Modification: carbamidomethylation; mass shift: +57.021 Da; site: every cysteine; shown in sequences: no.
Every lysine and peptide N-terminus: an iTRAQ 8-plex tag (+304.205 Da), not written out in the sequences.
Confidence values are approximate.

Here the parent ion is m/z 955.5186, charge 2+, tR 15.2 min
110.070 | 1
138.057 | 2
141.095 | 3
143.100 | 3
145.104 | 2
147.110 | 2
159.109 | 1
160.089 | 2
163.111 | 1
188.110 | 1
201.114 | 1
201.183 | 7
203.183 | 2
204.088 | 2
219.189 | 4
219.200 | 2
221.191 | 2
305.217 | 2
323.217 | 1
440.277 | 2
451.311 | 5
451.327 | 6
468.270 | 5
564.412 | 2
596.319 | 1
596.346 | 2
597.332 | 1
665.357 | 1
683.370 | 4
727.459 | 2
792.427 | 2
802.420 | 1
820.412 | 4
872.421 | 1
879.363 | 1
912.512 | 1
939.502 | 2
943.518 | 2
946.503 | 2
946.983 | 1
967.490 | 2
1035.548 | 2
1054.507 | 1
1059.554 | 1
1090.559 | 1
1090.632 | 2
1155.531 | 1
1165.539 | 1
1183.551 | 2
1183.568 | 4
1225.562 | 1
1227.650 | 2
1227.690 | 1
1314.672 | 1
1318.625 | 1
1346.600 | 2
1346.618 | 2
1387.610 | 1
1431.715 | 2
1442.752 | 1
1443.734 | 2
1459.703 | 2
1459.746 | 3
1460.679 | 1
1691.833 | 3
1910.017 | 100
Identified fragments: 451.311 (y1 +K), 564.412 (y2 +I), 727.459 (y3 +Y), 943.518 (y5 +SE), 1227.650 (y7 +HF), 1314.672 (y8 +S), 1442.752 (y9 +Q), 468.270 (b1 +Y), 596.346 (b2 +Q), 683.370 (b3 +S), 820.412 (b4 +H), 967.490 (b5 +F), 1054.507 (b6 +S), 1183.568 (b7 +E), 1346.618 (b8 +Y), 1459.703 (b9 +I), 665.357 (b3-H2O), 802.420 (b4-H2O), 1165.539 (b7-H2O), 440.277 (a1), 792.427 (a4), 1318.625 (a8), 1431.715 (a9), 946.503 (prec-H2O++), 946.983 (prec-NH3++), 1910.017 (prec), 110.070 (H immonium)
Rank 1: YQSHFSEYIK, 99%
Modified residues: only the fixed ones
Calculated mass: 1909.0195 Da
Precursor mass error: +1.6 ppm
Intensity explained: 67%
Backbone bonds with an ion: 9 of 9
Neutral mass: 1909.023 Da
Residues the ladder does not order: none

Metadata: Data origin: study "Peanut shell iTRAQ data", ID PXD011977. The analysed material came from Arachis hypogaea. Sample conditions: run type: fraction series; material: shell; extract: high-pH reversed-phase peptide fraction; itraq channels: mixed treatment conditions. Digestion enzyme: trypsin. Acquisition instrument: TripleTOF 5600.